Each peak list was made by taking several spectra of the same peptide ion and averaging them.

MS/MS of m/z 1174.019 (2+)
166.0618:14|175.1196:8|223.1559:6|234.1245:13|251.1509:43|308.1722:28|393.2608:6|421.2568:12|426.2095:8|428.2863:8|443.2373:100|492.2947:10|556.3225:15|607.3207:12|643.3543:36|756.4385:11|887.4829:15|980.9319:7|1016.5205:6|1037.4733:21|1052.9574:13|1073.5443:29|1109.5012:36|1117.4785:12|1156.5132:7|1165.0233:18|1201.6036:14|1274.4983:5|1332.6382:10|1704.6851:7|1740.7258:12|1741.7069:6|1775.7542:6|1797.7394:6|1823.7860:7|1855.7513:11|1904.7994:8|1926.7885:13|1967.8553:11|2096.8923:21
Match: IHGLADC(+305.07)MQGEMISLPGNR
Est. probability: 99%
Mods: glutathionylation on C7
Elemental formula: C94H155N29O33S4
Calculated monoisotopic mass: 2346.0225 Da
Intensity explained: 76%
Backbone bonds with an ion: 16 of 18
Taxon: Escherichia coli
Stretches of unproven order: P16-N18
Explained peaks:
y1: 175.1196
a2: 223.1559
b2: 251.1509
b3: 308.1722
a4: 393.2608
b4: 421.2568
y4-NH3: 426.2095
y4: 443.2373
b5: 492.2947
y5: 556.3225
b6: 607.3207
y6: 643.3543
y7: 756.4385
y8: 887.4829
y9: 1016.5205
y10: 1073.5443
y18++: 1117.4785
prec-H2O++: 1165.0233
y11: 1201.6036
b9: 1274.4983
y12: 1332.6382
b13: 1704.6851
y13: 1740.7258
y13 13C: 1741.7069
y14: 1855.7513
b15: 1904.7994
y15: 1926.7885
y17: 2096.8923

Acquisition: Source organism: Escherichia coli. Peptides were fragmented with HCD.